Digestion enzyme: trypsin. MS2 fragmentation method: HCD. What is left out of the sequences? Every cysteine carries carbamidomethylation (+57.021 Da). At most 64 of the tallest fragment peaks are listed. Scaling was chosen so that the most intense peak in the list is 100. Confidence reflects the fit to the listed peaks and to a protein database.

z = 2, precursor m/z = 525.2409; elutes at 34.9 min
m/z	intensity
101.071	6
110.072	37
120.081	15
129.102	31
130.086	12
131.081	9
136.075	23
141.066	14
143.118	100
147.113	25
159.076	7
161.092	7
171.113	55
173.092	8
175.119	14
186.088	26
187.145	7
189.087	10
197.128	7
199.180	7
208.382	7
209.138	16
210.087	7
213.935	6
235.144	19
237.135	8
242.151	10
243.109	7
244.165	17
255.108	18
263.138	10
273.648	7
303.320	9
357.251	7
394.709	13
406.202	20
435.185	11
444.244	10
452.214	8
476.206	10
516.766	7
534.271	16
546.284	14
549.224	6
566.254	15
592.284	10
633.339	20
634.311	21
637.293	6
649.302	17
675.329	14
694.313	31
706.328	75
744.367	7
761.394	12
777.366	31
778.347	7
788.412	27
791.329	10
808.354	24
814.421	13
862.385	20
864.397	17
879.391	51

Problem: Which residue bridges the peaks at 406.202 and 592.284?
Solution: Difference 186.082, in line with tryptophan (W) (residue mass 186.079).

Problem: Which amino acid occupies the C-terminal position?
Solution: Arginine, symbol R.

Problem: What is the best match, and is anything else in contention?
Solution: GGASAGGWGSSR
Match probability: 0.99
Other possibilities: none close

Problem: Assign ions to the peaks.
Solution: y1 = 175.119, b3 = 186.088, b4-H2O = 255.108, y4 = 406.202, y5 = 592.284, y6 = 649.302, y7 = 706.328, y8 = 777.366, y9 = 864.397

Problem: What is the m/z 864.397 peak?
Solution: The annotation at m/z 864.397 is y9, which stands for the last 9 residues (SAGGWGSSR), charge 1+.

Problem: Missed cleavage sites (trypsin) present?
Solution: No site was missed.

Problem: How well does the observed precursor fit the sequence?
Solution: Theory gives m/z 525.2416; the error is then -1.3 ppm.